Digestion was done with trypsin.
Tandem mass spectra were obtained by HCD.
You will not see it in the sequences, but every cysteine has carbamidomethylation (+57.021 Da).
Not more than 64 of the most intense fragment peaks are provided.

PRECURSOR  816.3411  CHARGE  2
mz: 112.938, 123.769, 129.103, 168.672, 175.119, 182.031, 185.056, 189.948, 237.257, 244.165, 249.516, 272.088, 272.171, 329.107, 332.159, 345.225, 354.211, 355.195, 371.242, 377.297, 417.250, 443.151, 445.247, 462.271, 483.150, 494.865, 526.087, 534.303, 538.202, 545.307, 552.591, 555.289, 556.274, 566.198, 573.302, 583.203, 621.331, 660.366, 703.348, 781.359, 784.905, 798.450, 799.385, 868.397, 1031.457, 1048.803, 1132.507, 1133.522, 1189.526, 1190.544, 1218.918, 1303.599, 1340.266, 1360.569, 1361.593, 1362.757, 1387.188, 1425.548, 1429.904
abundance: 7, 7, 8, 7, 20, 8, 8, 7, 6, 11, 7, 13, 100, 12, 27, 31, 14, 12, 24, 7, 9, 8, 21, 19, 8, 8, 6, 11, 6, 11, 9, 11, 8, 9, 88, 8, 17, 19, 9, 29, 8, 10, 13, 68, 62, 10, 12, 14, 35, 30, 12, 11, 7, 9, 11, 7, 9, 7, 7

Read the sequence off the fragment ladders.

The neutral mass of the precursor (m/z 816.3411, 2+) is 1630.668 Da.

y ladder (C-terminus first), start = water + proton (19.018):
y1 175.119: +156.101 = R
y2 272.171: +97.052 = P
y3 371.242: +99.071 = V
y4 534.303: +163.061 = Y
y5 621.331: +87.028 = S
y6 781.359: +160.028 = C(+57.02)
y7 868.397: +87.038 = S
y8 1031.457: +163.060 = Y
y9 1132.507: +101.050 = T
y10 1189.526: +57.019 = G
MH+ - last y ion: 442.15 = a gap, not read here

b ions, from the N-terminus, starting at a proton (1.007):
b? 272.088: +271.081 = a gap, not read here
b? 329.107: +57.019 = G
b? 443.151: +114.044 = N

What the steps support is (271.081 Da)GNGTYSCSYVPR; they leave the rest open.

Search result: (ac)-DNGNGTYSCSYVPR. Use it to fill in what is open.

The gap of 271.081 is (ac)-DN, calculated 271.080.
The peptide's calculated mass is 1630.668 Da.

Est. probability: 99%
Peaks accounted for: 175.119 (y1), 272.088 (b2), 272.171 (y2), 329.107 (b3), 354.211 (y3-17), 371.242 (y3), 443.151 (b4), 483.150 (b5-17), 534.303 (y4), 583.203 (b6-18), 621.331 (y5), 781.359 (y6), 868.397 (y7), 1031.457 (y8), 1132.507 (y9), 1189.526 (y10)